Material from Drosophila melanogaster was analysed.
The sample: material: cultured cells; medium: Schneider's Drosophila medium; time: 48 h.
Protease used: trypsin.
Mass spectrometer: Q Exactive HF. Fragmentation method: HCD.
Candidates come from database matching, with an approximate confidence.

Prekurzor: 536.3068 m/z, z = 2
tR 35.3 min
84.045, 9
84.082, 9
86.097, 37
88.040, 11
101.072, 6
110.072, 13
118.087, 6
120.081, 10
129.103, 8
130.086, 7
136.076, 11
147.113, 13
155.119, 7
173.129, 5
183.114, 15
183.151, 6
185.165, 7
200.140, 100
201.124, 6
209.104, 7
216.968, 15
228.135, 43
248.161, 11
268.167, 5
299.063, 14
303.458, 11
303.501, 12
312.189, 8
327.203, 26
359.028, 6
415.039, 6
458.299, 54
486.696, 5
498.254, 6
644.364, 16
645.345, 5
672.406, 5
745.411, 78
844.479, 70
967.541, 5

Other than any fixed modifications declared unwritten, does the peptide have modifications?
No, there is none to report.

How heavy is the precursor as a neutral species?
The calculation (m/z − 1.00728) × 2 returns 1070.599 Da.

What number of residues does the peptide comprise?
The peptide has 10 residues.

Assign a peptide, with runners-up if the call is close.
- NLVTGEPITK (confidence 99%)

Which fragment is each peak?
immonium E-H2O 84.045
immonium K-NH3 84.082
immonium L/I 86.097
y1-H2O 129.103
y1-NH3 130.086
y1 147.113
int. VT-CO 173.129
int. VT-H2O 183.114
a2 200.140
int. VT 201.124
b2 228.135
y2 248.161
b3 327.203
y4 458.299
y6 644.364
y7 745.411
y8 844.479

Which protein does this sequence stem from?
Dipeptidyl peptidase 3 (DppIII, Q9VHR8), residues 534 to 543; the same sequence is also encoded elsewhere (other genes: 2).

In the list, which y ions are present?
y1, y2, y4, y6, y7 and y8.

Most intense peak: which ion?
What appears at m/z 200.140 is a2, namely the first 2 residues (NL), charge 1+, minus CO.

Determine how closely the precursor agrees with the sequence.
The computed m/z is 536.3059; the error is therefore +1.7 ppm.